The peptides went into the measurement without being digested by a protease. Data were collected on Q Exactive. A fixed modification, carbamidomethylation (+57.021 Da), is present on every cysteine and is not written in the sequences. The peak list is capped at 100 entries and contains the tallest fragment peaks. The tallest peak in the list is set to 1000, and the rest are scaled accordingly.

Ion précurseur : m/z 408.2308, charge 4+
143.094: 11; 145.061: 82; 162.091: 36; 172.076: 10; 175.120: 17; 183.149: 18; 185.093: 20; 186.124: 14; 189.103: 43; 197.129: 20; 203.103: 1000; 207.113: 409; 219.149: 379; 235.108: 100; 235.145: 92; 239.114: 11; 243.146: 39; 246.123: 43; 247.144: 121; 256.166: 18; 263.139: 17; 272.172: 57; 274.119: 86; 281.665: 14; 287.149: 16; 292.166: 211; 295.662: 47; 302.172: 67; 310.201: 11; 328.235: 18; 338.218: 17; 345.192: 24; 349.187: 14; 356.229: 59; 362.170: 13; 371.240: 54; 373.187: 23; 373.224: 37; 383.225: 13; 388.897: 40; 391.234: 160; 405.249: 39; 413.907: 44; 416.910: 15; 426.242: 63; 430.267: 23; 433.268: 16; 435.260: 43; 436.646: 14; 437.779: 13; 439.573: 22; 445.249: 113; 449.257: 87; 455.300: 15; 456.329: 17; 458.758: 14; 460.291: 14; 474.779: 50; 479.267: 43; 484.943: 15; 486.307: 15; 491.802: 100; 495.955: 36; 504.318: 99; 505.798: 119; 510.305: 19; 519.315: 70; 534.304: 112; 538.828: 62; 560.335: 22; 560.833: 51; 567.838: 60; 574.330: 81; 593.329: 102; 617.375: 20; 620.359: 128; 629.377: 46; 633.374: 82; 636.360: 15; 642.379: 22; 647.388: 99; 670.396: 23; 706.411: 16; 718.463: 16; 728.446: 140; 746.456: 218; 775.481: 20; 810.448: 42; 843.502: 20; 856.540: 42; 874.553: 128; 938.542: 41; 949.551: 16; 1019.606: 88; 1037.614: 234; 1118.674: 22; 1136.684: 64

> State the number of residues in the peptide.
15 residues long.

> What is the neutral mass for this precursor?
Multiplying (m/z − 1.00728) by 4 gives a neutral mass of 1628.894 Da.

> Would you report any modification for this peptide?
None.

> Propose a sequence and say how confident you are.
GSFVYKGGKIYKVPS
Reliability: confident

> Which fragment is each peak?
[(145.061, "b(2)"), (185.093, "y(2)-H2O"), (203.103, "y(2)"), (243.146, "int. KGG"), (274.119, "b(3)-H2O"), (302.172, "y(3)"), (349.187, "int. YKG"), (356.229, "int. GGKI"), (371.240, "int. KGGK"), (373.187, "b(4)-H2O"), (391.234, "int. VYK"), (405.249, "int. KIY"), (413.907, "y(11)³⁺"), (430.267, "y(4)"), (474.779, "y(9)²⁺"), (495.955, "y(13)³⁺"), (504.318, "int. IYKV"), (538.828, "y(10)²⁺"), (593.329, "y(5)"), (620.359, "y(11)²⁺"), (706.411, "y(6)")]

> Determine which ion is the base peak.
What appears at m/z 203.103 is y(2), namely the last 2 residues (PS), charge 1+.

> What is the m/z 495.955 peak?
The peak at m/z 495.955 is assigned to y(13)³⁺, which represents the last 13 residues (FVYKGGKIYKVPS), charge 3+.